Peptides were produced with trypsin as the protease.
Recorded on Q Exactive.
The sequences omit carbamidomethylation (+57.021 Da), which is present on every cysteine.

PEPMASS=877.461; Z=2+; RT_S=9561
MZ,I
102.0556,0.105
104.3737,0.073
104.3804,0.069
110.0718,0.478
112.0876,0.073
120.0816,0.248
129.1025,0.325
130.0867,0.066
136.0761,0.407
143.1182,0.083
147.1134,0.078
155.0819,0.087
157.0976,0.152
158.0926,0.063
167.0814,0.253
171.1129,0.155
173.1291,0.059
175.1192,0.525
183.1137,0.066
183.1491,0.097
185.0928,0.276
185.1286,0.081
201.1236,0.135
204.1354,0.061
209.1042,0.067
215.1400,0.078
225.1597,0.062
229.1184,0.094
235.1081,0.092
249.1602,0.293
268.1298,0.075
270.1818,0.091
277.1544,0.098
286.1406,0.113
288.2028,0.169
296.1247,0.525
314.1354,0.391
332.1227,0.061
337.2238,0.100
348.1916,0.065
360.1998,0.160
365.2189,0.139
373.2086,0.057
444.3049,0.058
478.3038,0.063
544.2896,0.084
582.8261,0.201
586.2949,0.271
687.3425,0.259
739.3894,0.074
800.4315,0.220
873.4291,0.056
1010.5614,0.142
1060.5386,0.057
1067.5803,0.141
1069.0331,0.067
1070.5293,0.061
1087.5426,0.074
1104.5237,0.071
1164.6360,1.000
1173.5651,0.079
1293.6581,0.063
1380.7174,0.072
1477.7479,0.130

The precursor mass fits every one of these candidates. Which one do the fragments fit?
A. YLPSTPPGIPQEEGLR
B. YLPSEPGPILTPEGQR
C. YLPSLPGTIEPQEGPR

B, peptide YLPSEPGPILTPEGQR. Matches (b and y ions) = 7 for A, 13 for B and 7 for C.

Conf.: confident, 99%
Interpreted peaks:
m/z 102.06: imm. E
m/z 112.09: imm. R-NH3
m/z 136.08: imm. Y
m/z 155.08: internal PG
m/z 157.10: internal PS-CO
m/z 158.09: y1-NH3
m/z 167.08: internal PS-H2O
m/z 175.12: y1
m/z 185.09: internal PS
m/z 215.14: internal LT
m/z 249.16: a2
m/z 277.15: b2
m/z 296.12: internal PSE-H2O
m/z 314.14: internal PSE
m/z 360.20: y3
m/z 365.22: internal PGPI
m/z 478.30: internal PGPIL
m/z 582.83: y11++
m/z 586.29: y5
m/z 687.34: b6
m/z 739.39: y14++
m/z 800.43: y7
m/z 1010.56: y9
m/z 1067.58: b10
m/z 1164.64: y11
m/z 1380.72: y13
m/z 1477.75: y14